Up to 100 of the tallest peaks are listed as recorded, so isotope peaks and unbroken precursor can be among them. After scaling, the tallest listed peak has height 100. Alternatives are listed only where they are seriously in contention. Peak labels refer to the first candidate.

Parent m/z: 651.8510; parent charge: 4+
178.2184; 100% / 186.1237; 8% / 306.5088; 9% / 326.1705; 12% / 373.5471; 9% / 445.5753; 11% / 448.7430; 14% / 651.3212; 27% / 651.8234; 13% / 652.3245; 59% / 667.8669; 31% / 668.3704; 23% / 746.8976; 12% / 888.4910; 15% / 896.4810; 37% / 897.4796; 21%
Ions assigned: 896.48: y7+; 448.74: y7++; 667.87: y11++; 445.58: y11+++; 746.90: y13++ +SA; 186.12: y3-H2O++; 326.17: internal PDI; 668.37: y11++ isotope; 897.48: y7+ isotope
Peptide: TPSSK[+114.0429]PSISLSAPDILPLHC[+57.0215]TIR
ID confidence: 0.60
Other candidates: something else [0.40]
Measured neutral mass: 2603.375 Da

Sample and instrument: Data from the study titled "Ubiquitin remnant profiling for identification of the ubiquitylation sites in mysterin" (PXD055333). The biological material was derived from Homo sapiens. Conditions of this sample: strain: HEK293T; material: cells; extract: K-ε-GG ubiquitin remnant peptide enrichment. Protein cleavage by trypsin. Which instrument and fragmentation? Orbitrap Fusion Lumos and HCD.